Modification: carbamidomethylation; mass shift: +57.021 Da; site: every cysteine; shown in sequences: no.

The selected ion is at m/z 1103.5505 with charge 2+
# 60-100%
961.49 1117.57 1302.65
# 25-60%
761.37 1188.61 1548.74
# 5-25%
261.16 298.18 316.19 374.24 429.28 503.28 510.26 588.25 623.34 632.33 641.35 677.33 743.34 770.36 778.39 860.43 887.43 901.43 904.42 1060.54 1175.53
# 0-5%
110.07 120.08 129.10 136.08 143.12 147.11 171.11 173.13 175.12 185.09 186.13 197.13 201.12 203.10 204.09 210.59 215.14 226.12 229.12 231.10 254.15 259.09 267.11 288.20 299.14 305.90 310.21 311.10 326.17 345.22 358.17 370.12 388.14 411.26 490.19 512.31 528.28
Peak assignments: y1 147.11; y2 261.16; y3 374.24; y4 503.28; y5 632.33; y6 761.37; y7 860.43; y8 961.49; y9 1060.54; y10 1117.57; y11 1188.61; y12 1302.65; b2 203.10; b3 316.19; b4 429.28; y1-H2O 129.10; y6-H2O 743.34; b2-H2O 185.09; b3-H2O 298.18; b4-H2O 411.26; b5-H2O 512.31; b6-H2O 641.35; b8-NH3 887.43; int. VT-CO 173.13; int. TL-H2O 197.13; int. VT 201.12; int. TL 215.14; int. VE 229.12; int. TE 231.10; int. EE 259.09; int. EEE-H2O 370.12; int. EEE 388.14
Possible identities:
1. TTLLTEMNNAGVTVEEEINK	99%
Molecular formula: C92H156N24O36S | Monoisotopic mass: 2205.0835 Da | Mass error: +1.3 ppm | Matched intensity: 78% | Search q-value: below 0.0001 | Protein: Putative transmembrane protein (BN1205_045810, B9QFL1) | Protein's organism: Toxoplasma gondii | Observed mass: 2205.086 Da | Order not shown by the fragments: T5-N8

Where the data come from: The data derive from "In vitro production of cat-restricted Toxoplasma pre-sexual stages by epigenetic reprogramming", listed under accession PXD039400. The study's record names Homo sapiens and Toxoplasma gondii RH. Sample conditions: strain: RH AP2XII-1 mAID / AP2XI-2 mAID; material: infected human foreskin fibroblast cells; genotype: AP2XII-1 and AP2XI-2 conditional double knockdown (auxin-inducible degron); treatment: indole-3-acetic acid (AP2 depletion); time: 48 h; medium: DMEM with 10% fetal bovine serum. Protease for the digest: trypsin. Acquisition instrument: Q Exactive HF.